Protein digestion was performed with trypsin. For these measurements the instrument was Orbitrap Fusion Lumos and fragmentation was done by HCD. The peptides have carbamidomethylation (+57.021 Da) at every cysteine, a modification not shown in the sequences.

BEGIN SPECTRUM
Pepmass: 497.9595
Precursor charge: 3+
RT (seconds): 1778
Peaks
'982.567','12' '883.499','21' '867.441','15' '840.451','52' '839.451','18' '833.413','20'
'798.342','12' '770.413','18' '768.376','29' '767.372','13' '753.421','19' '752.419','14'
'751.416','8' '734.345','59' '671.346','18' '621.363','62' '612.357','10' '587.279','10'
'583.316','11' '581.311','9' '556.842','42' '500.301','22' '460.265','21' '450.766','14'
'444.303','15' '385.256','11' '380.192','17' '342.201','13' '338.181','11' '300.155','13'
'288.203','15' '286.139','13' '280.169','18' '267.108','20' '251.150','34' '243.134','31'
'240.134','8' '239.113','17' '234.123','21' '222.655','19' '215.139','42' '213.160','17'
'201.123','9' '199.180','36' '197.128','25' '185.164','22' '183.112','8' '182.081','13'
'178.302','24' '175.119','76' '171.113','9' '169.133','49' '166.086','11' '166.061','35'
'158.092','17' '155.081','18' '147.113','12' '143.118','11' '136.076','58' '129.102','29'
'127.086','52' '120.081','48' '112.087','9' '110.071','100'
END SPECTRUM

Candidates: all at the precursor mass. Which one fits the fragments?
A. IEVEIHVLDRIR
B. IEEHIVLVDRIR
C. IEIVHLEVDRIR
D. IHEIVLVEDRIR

Select D (IHEIVLVEDRIR). Series b and y, matched ions: 7 for A, 6 for B, 7 for C and 11 for D.

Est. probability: 0.99
Ion assignments:
ion	m/z
y1	175.119
y2	288.203
y3	444.303
y3(2+)	222.655
y4(2+)	280.169
y7(2+)	450.766
y8(2+)	500.301
y9(2+)	556.842
y10(2+)	621.363
y11(3+)	460.265
b2	251.150
b3	380.192
y1-NH3	158.092
y5-NH3	671.346
y6-NH3	770.413
y7-NH3	883.499
y8-NH3	982.567
y10-H2O(2+)	612.357
int(EIV)	342.201
immonium H	110.071
immonium R-NH3	112.087